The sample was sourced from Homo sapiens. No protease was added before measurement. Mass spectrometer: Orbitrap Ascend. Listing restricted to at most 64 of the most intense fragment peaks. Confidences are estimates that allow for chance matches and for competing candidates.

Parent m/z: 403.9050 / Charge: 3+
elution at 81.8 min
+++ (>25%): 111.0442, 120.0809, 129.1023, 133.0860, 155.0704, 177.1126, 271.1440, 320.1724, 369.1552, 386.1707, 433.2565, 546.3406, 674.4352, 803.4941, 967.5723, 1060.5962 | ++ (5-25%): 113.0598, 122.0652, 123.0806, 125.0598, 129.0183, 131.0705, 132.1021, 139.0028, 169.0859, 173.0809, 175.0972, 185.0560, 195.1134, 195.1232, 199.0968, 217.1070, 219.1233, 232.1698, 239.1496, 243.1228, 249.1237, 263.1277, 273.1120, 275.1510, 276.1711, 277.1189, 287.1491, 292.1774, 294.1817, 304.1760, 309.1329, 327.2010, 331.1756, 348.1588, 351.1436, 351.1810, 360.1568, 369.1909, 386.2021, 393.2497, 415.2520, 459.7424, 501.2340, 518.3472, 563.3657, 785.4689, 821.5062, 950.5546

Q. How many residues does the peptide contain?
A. A total of 9 residues.

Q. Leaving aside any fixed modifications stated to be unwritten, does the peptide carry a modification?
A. Modifications to report: none.

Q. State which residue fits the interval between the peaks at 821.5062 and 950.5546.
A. The observed gap, 129.0484, agrees with the residue mass of glutamate (E), 129.0426.

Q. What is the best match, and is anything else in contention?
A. RYLLKFEQI
Estimated probability: 99%
Runners-up: none

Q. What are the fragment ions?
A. 120.08 immonium F, 132.10 y1+, 292.18 a2+, 320.17 b2+, 433.26 b3+, 518.35 a4+, 546.34 b4+, 674.44 b5+, 803.49 b6-H2O+, 821.51 b6+, 950.55 b7+, 1060.60 b8-H2O+

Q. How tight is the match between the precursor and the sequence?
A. Theoretical m/z 403.9045; mass error +1.2 ppm.